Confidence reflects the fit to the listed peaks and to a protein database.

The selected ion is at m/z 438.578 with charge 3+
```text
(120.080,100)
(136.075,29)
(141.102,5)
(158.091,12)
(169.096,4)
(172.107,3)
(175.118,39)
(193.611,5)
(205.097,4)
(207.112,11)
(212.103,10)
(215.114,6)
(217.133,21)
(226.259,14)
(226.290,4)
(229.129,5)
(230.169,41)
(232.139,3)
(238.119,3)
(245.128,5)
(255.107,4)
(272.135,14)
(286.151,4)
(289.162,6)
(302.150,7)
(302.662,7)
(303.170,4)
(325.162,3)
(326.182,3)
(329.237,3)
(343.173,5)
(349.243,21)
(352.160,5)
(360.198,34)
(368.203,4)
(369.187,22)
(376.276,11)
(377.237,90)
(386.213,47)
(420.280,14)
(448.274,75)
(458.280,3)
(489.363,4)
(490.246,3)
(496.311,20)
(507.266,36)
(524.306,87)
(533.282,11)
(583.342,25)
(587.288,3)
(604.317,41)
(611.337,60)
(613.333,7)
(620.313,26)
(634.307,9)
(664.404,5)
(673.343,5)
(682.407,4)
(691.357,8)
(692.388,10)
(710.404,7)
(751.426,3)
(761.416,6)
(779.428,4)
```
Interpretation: [+229.1629]-FAYVPFGAGR [confident, 99%]
PTMs: a TMT 6/10/11-plex tag on the N-terminus | Chemical formula: C61[13C]4H93N14[15N]O14 | Bond coverage: 8 of 9 | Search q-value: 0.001 | Protein's organism: Homo sapiens | Measured neutral mass: 1312.712 Da
Explained peaks:
- y1, 175.118
- y2, 232.139
- y4, 360.198
- y5, 507.266
- y6, 604.317
- y6^2, 302.662
- b1, 377.237
- b2, 448.274
- b3, 611.337
- b4, 710.404
- y1-NH3, 158.091
- y2-NH3, 215.114
- y3-NH3, 286.151
- y4-NH3, 343.173
- y6-NH3, 587.288
- b4-H2O, 692.388
- a1, 349.243
- a2, 420.280
- a3, 583.342
- a4, 682.407
- int. FG, 205.097
- int. PF-CO, 217.133
- int. PF, 245.128
- int. PFG, 302.150
- Imm-F, 120.080
- Imm-Y, 136.075
- whole tag, 230.169

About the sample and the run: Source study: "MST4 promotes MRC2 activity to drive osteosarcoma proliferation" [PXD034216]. Origin (species): Homo sapiens. Conditions of this sample: strain: SaOS-2; material: osteosarcoma cells; tmt mix: MST4 overexpression and empty vector control, three replicates each. The enzyme used for digestion was trypsin. Data were collected with HCD fragmentation on Orbitrap Fusion.